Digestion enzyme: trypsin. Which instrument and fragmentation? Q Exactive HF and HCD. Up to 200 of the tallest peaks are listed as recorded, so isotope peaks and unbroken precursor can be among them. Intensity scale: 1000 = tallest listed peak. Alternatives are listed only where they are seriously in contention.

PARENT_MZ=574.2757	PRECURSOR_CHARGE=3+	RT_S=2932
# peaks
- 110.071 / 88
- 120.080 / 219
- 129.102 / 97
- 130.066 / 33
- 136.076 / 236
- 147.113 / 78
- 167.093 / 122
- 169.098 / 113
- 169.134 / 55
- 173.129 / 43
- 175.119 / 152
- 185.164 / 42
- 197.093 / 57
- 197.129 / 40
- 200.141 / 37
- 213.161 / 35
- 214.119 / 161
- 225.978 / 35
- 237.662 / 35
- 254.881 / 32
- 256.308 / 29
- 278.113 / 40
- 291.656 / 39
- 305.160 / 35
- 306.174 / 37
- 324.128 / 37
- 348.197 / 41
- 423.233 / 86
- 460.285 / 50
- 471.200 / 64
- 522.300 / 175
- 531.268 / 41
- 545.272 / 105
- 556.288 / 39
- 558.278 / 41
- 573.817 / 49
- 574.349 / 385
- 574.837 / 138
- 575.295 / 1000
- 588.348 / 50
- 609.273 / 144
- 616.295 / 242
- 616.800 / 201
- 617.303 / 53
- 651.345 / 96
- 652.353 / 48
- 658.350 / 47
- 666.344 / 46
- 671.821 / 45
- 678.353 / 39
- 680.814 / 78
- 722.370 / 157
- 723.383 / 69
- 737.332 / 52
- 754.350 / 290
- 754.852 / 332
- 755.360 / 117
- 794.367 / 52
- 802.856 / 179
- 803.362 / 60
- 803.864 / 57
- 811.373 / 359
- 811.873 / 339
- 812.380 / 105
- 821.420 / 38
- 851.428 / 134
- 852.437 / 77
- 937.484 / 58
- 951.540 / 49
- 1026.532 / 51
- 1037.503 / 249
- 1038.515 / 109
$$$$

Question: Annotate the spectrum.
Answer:
y12^2	811.373
y12^2 iso1	811.873
y11^2 iso1	754.852
y11^2	754.350
y8	1037.503
y9^2	616.295
immonium F	120.080
y9^2 iso1	616.800
y12-NH3^2	802.856
y4	522.300
b2	214.119
y1	175.119
y7	851.428
y11^2 iso2	755.360
y8 iso1	1038.515
y12^2 iso2	812.380
y5	651.345
immonium H	110.071
y3	423.233
y10^2	680.814
y7 iso1	852.437
int. FEH(cam)	471.200
y12-NH3^2 iso1	803.362
b2-NH3	197.093
y12-NH3^2 iso2	803.864
y9^2 iso2	617.303
y5 iso1	652.353
y10-H2O^2	671.821
int. EH(cam)	324.128
y2-NH3	305.160

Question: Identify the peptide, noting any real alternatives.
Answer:
1. VNFEH(cam)WEAEVTFR | 90%

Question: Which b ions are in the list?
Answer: b2.

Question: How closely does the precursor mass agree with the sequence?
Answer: Calculation gives m/z 574.2741, hence an error of +2.8 ppm.

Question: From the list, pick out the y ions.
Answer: y1, y3, y4, y5, y7, y8, y9, y10, y11 and y12.